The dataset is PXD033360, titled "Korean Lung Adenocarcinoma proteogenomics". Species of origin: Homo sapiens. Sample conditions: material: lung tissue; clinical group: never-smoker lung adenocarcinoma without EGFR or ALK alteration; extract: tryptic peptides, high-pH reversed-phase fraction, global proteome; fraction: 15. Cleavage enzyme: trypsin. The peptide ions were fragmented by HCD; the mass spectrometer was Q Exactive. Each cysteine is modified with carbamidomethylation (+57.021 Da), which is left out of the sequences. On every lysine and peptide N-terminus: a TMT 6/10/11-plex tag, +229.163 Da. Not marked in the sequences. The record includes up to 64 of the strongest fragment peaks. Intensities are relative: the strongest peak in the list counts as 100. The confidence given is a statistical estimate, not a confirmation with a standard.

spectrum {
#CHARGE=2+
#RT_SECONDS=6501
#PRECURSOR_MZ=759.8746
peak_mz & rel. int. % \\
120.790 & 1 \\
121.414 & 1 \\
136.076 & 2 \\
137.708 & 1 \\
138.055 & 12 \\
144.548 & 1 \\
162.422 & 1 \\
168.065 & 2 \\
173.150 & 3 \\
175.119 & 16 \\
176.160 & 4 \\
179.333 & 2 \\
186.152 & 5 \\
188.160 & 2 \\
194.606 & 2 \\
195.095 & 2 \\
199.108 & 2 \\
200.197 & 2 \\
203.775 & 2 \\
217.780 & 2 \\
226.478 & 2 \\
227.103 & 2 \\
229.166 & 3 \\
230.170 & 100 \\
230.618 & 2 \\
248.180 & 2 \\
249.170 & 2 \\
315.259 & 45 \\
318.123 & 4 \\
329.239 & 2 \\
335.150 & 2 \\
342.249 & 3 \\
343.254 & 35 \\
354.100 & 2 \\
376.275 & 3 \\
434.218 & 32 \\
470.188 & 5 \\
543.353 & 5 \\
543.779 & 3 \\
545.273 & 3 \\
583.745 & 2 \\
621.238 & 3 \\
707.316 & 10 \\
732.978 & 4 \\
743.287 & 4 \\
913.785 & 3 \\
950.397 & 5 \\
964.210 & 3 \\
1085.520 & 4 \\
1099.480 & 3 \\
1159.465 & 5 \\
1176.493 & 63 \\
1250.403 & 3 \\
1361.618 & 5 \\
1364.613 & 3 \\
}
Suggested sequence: IPENESADVCR (confidence 0.99)
PTMs: only the fixed ones
Calculated monoisotopic mass: 1517.7347 Da
Precursor mass error: -0.0 ppm
Bonds covered: 6 of 10
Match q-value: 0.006
Protein match: Plexin-C1 (PLXNC1, O60486)
Location: 1208-1218
Protein's organism: Homo sapiens
Observed mass: 1517.735 Da
Order taken from the database: P2-E3, N4-E5, S6-D8
Peak annotations: 175.119 [y1], 199.108 [PE-CO internal], 227.103 [PE internal], 230.170 [whole tag], 315.259 [a1], 318.123 [y2-NH3], 335.150 [y2], 343.254 [b1], 434.218 [y3], 470.188 [PENE internal], 707.316 [y6], 950.397 [y8], 1085.520 [b8], 1159.465 [y10-NH3], 1176.493 [y10]